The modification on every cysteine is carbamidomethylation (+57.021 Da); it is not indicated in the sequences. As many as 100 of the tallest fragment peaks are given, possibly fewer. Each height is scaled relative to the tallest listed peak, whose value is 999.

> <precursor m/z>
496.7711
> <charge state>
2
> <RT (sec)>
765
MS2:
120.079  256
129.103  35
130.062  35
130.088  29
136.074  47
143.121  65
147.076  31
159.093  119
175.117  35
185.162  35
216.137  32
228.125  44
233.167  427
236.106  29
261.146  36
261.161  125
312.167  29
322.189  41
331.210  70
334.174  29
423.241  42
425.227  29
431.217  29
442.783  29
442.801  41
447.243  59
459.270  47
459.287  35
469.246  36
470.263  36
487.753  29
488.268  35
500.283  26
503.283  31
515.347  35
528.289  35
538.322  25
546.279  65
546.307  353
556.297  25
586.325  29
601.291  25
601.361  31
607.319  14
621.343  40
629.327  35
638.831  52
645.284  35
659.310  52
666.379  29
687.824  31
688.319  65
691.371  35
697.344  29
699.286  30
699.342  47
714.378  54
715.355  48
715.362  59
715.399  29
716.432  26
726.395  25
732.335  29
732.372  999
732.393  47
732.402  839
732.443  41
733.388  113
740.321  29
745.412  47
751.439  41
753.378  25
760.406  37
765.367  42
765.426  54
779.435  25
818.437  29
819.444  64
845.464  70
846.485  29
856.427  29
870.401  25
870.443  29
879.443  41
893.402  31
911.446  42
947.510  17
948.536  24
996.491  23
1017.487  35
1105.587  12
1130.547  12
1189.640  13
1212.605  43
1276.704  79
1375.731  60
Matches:
1. FIWSQGVR, probability 99%
Modified residues: none
Monoisotopic mass: 991.5240 Da
Explained intensity: 43%
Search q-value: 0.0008
Neutral mass: 991.528 Da
Residues the ladder does not order: G6-V7
Interpreted peaks:
| m/z | ion |
|---|---|
| 120.08 | imm F |
| 159.09 | imm W |
| 175.12 | y1+ |
| 233.17 | a2+ |
| 261.16 | b2+ |
| 331.21 | y3+ |
| 423.24 | y7++ |
| 447.24 | b3+ |
| 459.27 | y4+ |
| 488.27 | parent-NH3++ |
| 528.29 | y5-H2O+ |
| 546.31 | y5+ |
| 714.38 | y6-H2O+ |
| 715.36 | y6-NH3+ |
| 732.37 | y6+ |
| 818.44 | b7+ |
| 845.46 | y7+ |

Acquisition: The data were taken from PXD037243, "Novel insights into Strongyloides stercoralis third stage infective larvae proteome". Material from Strongyloides stercoralis was analysed. The proteins were cleaved with trypsin. Analysis was carried out on TripleTOF 5600.